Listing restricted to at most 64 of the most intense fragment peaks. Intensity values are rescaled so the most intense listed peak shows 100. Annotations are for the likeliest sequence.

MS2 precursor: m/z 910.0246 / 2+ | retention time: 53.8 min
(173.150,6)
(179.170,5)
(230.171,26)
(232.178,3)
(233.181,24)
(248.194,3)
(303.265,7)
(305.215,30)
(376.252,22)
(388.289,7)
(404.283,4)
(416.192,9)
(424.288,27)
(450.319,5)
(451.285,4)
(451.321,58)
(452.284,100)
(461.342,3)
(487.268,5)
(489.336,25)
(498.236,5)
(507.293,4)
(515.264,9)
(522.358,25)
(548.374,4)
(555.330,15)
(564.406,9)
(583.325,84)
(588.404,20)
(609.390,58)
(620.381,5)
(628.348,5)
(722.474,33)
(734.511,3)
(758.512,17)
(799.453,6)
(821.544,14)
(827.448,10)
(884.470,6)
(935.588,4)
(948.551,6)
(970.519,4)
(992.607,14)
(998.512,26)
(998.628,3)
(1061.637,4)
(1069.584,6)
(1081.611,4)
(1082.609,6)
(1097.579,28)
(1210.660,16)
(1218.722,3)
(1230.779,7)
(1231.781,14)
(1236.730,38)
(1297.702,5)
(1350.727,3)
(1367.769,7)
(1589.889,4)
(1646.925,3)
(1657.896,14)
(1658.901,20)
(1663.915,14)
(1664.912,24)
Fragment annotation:
451.32	y1+ +K(+304.21)
522.36	y2+ +A
609.39	y3+ +S
722.47	y4+ +I
821.54	y5+ +V
935.59	y6+ +N
992.61	y7+ +G
1236.73	y9+ +PF
1367.77	y10+ +M
452.28	b1+ +(+304.21)-F
583.33	b2+ +M
827.45	b4+ +PF
884.47	b5+ +G
998.51	b6+ +N
1097.58	b7+ +V
1210.66	b8+ +I
1297.70	b9+ +S
1218.72	y9-H2O+
1350.73	b10-H2O+
424.29	a1+
555.33	a2+
799.45	a4+
970.52	a6+
1069.58	a7+
416.19	internal PFGN
515.26	internal PFGNV
628.35	internal PFGNVI
305.22	intact tag
Putative peptide: (+304.21)-FMPFGNVISAK(+304.21)
Assignment confidence: 0.99
Alternative assignments: none
Mods: a TMTpro tag on the N-terminus and a TMTpro tag on K11; Calculated mass: 1818.0359 Da; Precursor error: -0.7 ppm; Intensity explained: 66%; Bonds covered: 9 of 10; Protein's organism: Homo sapiens; Precursor neutral mass: 1818.035 Da; Order not shown by the fragments: P3-F4

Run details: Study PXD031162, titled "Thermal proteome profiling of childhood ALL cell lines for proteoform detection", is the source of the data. Material from Homo sapiens was analysed. Cleavage enzyme: trypsin. The mass spectrometer used was Q Exactive HF, with HCD as the fragmentation method.